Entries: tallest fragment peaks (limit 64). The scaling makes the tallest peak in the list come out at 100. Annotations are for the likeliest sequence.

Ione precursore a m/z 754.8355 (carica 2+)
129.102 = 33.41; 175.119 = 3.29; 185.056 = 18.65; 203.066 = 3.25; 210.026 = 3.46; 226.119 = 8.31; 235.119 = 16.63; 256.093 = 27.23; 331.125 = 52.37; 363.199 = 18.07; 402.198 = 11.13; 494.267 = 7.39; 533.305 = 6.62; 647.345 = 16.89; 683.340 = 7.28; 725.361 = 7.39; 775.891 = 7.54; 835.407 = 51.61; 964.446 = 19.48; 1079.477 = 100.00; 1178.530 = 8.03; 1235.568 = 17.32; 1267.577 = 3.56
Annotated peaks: 175.119 y1 +R, 363.199 y3 +ST, 533.305 y5 +GL, 647.345 y6 +N, 835.407 y8 +GM, 964.446 y9 +E, 1079.477 y10 +D, 1235.568 y12 +GV, 203.066 b2 +DS, 331.125 b4 +AG, 185.056 b2-H2O, 256.093 b3-H2O
Best match: DSAGVDEGMNGLSTR, probability 0.99
Mods: none; Error: -0.6 ppm; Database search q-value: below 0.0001; Protein's organism: Pseudomonas putida; Order taken from the database: D1-S2, G8-M9, G11-L12, S13-T14

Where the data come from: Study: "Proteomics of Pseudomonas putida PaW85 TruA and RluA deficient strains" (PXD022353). Sample: Pseudomonas putida KT2440. Proteolysis: trypsin. Instrument = LTQ Orbitrap XL.